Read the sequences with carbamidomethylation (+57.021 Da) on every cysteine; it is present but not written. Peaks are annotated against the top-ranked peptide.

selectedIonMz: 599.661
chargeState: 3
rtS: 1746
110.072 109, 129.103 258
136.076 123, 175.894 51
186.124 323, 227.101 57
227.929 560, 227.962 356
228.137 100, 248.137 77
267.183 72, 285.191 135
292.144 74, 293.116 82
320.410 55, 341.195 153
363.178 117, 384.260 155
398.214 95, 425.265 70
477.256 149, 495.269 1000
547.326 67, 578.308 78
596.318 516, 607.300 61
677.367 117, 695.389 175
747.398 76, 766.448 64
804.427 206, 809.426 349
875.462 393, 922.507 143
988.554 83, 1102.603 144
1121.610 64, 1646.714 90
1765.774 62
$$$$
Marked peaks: 341.195 [y3], 398.214 [y4], 495.269 [y5], 248.137 [y5²⁺], 596.318 [y6], 695.389 [y7], 809.426 [y8], 922.507 [y9], 1121.610 [y12], 186.124 [b2], 285.191 [b3], 384.260 [b4], 547.326 [b5], 747.398 [b7], 804.427 [b8], 875.462 [b9], 988.554 [b10], 1102.603 [b11], 129.103 [y1-H2O], 578.308 [y6-H2O], 677.367 [y7-H2O], 267.183 [b3-H2O], 228.137 [int LN], 292.144 [int PGH], 293.116 [int YE], 110.072 [immonium H], 136.076 [immonium Y]
Interpretation: GKVVYEAGALNVTPGHGK
Posterior probability: 99%
Modified residues: none | Elemental formula: C80H129N23O24 | Monoisotopic mass: 1795.9581 Da | Cleavages seen: 14 of 17 | Neutral mass: 1795.961 Da | Residues whose order the peaks leave open: G1-K2, H16-K18

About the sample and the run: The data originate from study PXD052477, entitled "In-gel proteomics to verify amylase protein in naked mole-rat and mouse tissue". Species in the dataset: Mus musculus and Heterocephalus glaber. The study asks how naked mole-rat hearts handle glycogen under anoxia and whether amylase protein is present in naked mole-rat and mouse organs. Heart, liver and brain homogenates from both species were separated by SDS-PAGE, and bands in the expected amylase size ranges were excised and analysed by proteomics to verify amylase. Recorded for this sample: extract: in-gel tryptic digest. Protein cleavage by trypsin. Precursors were fragmented using HCD; instrument: Orbitrap Exploris 480.